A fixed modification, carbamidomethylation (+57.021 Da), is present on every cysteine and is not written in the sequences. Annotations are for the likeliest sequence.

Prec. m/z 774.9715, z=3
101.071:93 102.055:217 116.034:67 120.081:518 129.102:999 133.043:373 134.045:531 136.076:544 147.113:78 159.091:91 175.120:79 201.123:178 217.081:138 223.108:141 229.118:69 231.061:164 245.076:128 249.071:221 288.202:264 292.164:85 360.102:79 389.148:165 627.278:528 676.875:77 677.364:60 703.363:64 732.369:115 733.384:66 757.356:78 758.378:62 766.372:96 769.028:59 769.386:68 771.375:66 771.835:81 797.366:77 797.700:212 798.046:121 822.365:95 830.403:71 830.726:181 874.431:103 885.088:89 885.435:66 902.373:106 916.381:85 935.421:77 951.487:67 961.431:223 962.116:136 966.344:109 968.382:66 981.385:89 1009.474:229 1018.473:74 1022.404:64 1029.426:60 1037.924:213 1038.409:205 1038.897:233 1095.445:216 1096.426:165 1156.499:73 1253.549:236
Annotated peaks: y1 +R 175.120 | y2 +I 288.202 | y9 1156.499 | y10 +P 1253.549 | y10²⁺ 627.278 | y13²⁺ +ASM 771.835 | y14²⁺ +T 822.365 | y15²⁺ +C 902.373 | b2 +DL 229.118 | b3 +C 389.148 | y17-H2O²⁺ 1038.897 | y18-H2O²⁺ 1095.445 | a2 201.123 | Q immonium 101.071 | C(cam) immonium 133.043
Leading candidate: DLCMCTASMPPQCHCADIR
Probability correct: 0.90
Modified residues: only the fixed ones
Chemical formula: C90H147N29O31S6
Precursor mass error: -9.3 ppm

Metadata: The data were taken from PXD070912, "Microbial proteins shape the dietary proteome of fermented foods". Sample details: material: tempeh; extract: SDS lysate, S-Trap tryptic peptides. Proteins were digested with trypsin. The mass spectrometer used was Orbitrap Exploris 480, with HCD as the fragmentation method.